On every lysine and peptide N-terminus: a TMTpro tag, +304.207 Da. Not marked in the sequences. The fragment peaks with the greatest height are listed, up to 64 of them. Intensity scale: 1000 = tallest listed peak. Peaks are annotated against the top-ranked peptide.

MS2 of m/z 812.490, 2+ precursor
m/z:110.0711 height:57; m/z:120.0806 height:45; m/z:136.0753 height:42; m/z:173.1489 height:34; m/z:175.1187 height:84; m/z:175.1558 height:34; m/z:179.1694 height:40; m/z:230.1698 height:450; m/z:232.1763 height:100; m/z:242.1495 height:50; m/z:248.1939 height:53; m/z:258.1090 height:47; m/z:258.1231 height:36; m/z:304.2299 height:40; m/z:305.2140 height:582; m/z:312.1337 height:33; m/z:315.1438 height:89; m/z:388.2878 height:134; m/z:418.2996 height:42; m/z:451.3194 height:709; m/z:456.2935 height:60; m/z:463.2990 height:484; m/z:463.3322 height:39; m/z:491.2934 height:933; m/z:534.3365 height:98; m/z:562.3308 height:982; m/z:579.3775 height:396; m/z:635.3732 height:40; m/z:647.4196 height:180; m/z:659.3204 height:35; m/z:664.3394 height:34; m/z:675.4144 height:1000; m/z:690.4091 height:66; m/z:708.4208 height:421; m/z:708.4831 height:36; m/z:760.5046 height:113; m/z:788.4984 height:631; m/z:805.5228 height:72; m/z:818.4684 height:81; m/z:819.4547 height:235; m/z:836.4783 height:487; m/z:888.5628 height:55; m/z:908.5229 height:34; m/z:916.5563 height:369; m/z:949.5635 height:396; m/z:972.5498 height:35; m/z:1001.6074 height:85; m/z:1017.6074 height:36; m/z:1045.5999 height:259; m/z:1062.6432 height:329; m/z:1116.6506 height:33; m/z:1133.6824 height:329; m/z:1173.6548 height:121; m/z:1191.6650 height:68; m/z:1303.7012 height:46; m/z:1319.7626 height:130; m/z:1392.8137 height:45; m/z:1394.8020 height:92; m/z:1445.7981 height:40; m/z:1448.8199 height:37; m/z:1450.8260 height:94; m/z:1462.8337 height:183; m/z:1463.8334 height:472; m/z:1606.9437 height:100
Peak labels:
int(LQ)	242.1495
int(QE)	258.1090
whole tag	305.2140
y1	451.3194
a1	463.2990
b1	491.2934
a2	534.3365
b2	562.3308
y2	579.3775
a3	647.4196
b3	675.4144
y3-H2O	690.4091
y3	708.4208
a4	760.5046
b4	788.4984
y4-H2O	818.4684
y4-NH3	819.4547
y4	836.4783
a5	888.5628
b5	916.5563
y5	949.5635
a6	1017.6074
b6	1045.5999
y6	1062.6432
y7-NH3	1116.6506
y7	1133.6824
b7	1173.6548
Proposed sequence: WALLQEQK - 99%
Mods: only the fixed ones; Calculated monoisotopic mass: 1622.9641 Da; Share of listed intensity explained: 75%; Cleavages seen: 7 of 7; Protein's organism: Mus musculus

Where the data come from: The sample was prepared from Mus musculus. Sample conditions: strain: C57BL/6J; genotype: wild type; mixed in run: ages 6, 15, 24 and 30 months. Protein digestion was performed with trypsin. Recorded on Orbitrap Fusion Lumos.